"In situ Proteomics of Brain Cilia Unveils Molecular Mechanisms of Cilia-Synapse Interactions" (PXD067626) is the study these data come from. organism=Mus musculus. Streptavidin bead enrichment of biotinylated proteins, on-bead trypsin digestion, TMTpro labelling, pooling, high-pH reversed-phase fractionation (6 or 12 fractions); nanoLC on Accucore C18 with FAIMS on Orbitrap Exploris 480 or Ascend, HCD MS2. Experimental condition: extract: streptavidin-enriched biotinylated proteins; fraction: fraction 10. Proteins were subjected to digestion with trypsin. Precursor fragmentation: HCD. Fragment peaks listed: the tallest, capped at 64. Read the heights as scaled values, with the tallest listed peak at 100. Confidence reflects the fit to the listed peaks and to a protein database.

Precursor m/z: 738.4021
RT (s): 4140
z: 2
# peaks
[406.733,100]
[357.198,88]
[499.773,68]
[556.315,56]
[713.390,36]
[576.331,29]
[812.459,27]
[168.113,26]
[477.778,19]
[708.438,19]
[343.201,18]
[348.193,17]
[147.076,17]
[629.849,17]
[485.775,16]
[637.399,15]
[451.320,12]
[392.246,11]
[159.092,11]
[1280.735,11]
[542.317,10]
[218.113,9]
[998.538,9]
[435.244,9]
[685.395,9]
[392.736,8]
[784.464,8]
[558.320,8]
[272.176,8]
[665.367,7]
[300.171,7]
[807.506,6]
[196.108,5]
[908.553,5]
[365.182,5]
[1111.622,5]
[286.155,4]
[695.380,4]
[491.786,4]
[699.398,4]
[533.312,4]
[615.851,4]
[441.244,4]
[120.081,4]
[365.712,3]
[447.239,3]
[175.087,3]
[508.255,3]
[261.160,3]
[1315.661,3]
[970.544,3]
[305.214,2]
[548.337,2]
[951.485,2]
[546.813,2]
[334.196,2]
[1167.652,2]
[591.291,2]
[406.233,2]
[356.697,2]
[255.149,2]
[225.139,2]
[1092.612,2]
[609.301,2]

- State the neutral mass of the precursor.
  1474.790 Da, from (m/z − 1.00728) × 2.

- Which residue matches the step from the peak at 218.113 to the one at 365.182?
  The difference is 147.069, which corresponds to phenylalanine (F), residue mass 147.068.

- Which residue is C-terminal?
  Glutamine, symbol Q.

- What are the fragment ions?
  406.733: b5^2 | 499.773: b6^2 | 556.315: b7^2 | 713.390: b4 | 576.331: b3 | 812.459: b5 | 147.076: y1 | 629.849: b8^2 | 392.246: b1 | 159.092: immonium W | 218.113: y2 | 998.538: b6 | 685.395: a4 | 784.464: a5 | 558.320: b3-18 | 272.176: int WI-28 | 665.367: b9^2 | 300.171: int WI | 365.182: y3 | 1111.622: b7 | 286.155: int VW | 695.380: b4-18 | 120.081: immonium F | 447.239: int WIF | 261.160: int IF | 970.544: a6 | 305.214: intact tag | 548.337: a3

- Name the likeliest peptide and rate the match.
  (tmtpro)-SPSHVWIFAQ
Reliability: confident, 99%

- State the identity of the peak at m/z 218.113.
  The peak at m/z 218.113 belongs to y2, i.e. the last 2 residues (AQ), charge 1+.

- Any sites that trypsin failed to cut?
  None.

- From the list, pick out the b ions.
  b1, b3, b4, b5, b6, b7, b8 and b9.

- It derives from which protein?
  Protein furry homolog (Fry, E9Q8I9), residues 837 to 846.